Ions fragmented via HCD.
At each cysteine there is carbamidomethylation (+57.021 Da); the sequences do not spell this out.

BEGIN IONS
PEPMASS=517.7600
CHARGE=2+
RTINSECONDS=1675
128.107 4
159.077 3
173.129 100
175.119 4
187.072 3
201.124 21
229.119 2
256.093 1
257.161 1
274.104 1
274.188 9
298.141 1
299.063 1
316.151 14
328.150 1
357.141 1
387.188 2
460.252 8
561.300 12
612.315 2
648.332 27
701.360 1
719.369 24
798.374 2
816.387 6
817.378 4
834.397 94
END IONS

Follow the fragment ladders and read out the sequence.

The precursor m/z of 517.7600 at charge 2+ translates to a neutral mass of 1033.505 Da.

y ladder as read from the C-terminus, with water plus a proton (19.018) as the base:
y1 175.119: +156.101 = R
y2 274.188: +99.069 = V
y? 460.252: +186.064 = a gap, perhaps W, or A + D, or E + G
y? 561.300: +101.048 = T
y? 648.332: +87.032 = S
y? 719.369: +71.037 = A
y? 834.397: +115.028 = D
Subtract the last y ion from the whole peptide (MH+): 200.12 = a gap, perhaps L/I + S, or T + V

b ladder as read from the N-terminus, with a proton (1.007) as the base:
b2 201.124: +200.117 = a gap, perhaps L/I + S, or T + V
b3 316.151: +115.027 = D
b4 387.188: +71.037 = A

Reading, N- to C-terminus: <gap 200.117>DAST<gap 186.064>VR (unresolved stretches are given as masses).

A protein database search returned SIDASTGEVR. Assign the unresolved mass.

- SI: calculated 200.116, observed 200.117
- GE: calculated 186.064, observed 186.064
Calculated mass 1033.504 Da; observed 1033.505 Da.

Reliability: high
What each peak is:
159.077  internal AS
173.129  a2
175.119  y1
187.072  internal DA
201.124  b2
229.119  internal ID
256.093  internal DAS-H2O
257.161  y2-NH3
274.104  internal DAS
274.188  y2
298.141  b3-H2O
316.151  b3
387.188  b4
460.252  y4
561.300  y5
648.332  y6
701.360  y7-H2O
719.369  y7
816.387  y8-H2O
834.397  y8